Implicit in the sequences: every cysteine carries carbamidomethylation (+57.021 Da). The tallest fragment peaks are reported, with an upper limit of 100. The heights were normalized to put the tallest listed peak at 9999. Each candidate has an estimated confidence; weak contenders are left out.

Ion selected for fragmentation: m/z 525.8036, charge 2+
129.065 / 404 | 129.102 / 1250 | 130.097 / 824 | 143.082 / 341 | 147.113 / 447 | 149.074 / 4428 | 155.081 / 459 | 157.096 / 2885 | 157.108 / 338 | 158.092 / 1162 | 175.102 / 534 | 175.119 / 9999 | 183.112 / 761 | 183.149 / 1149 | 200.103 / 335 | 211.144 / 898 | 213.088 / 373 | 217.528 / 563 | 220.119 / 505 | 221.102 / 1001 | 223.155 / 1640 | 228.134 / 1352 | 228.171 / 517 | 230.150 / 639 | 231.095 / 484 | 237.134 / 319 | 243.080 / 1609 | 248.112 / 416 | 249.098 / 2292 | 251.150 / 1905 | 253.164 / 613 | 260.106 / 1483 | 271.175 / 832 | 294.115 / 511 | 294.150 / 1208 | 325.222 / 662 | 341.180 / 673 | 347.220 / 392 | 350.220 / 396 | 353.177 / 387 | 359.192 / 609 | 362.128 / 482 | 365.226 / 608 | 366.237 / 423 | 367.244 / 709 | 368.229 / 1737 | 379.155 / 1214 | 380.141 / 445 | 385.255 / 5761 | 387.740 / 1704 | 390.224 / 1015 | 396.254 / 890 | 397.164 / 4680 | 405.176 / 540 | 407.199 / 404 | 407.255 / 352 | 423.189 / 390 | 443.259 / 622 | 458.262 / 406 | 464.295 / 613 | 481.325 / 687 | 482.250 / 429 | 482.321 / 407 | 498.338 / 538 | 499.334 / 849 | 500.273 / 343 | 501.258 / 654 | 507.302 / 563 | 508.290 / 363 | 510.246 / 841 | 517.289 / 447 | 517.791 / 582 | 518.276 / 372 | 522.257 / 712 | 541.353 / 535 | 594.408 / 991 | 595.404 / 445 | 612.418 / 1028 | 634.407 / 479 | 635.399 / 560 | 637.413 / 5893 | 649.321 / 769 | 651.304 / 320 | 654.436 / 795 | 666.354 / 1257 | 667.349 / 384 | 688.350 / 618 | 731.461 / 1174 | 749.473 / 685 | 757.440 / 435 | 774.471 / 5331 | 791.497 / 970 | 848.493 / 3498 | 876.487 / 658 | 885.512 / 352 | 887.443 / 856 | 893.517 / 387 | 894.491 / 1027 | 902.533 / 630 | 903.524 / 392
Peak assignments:
m/z 157.108: y1-H2O
m/z 158.092: y1-NH3
m/z 175.119: y1
m/z 183.149: internal PI-CO
m/z 211.144: internal PI
m/z 223.155: internal HL-CO
m/z 243.080: b2-NH3
m/z 251.150: internal HL
m/z 260.106: b2
m/z 271.175: y2-NH3
m/z 367.244: y3-H2O
m/z 368.229: y3-NH3
m/z 379.155: b3-H2O
m/z 380.141: b3-NH3
m/z 385.255: y3
m/z 387.740: y6-NH3++
m/z 396.254: y6++
m/z 397.164: b3
m/z 482.250: a4
m/z 510.246: b4
m/z 517.289: prec-NH3++
m/z 541.353: y4
m/z 637.413: y5-NH3
m/z 649.321: b5-NH3
m/z 654.436: y5
m/z 666.354: b5
m/z 774.471: y6-NH3
m/z 791.497: y6
m/z 848.493: a7
m/z 876.487: b7
m/z 902.533: y7-NH3
Best candidate: MQHLRPIR
How sure: 99%
Modifications: none; Chemical formula: C45H79N17O10S; Calculated mass: 1049.5917 Da; Bonds covered: 5 of 7; Protein: Bifunctional purine biosynthesis protein PurH (purH, B4EYT2); Taxon: Proteus mirabilis; Observed mass: 1049.593 Da
Looks chimeric with: VGAATEVEM(ox)K (2+), giving y1 147.113, b2 157.096, b3 228.134, y2 294.150, y3 423.189, y4 522.257, y5 651.304

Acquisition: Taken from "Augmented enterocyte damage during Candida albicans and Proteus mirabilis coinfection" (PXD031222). The study's record names Candida albicans and Proteus mirabilis HI4320. Sample conditions: strain: HI4320; medium: KBM cell culture medium; treatment: none (unconditioned medium); time: 5 h. The sample was digested using trypsin. Instrument | Q Exactive HF.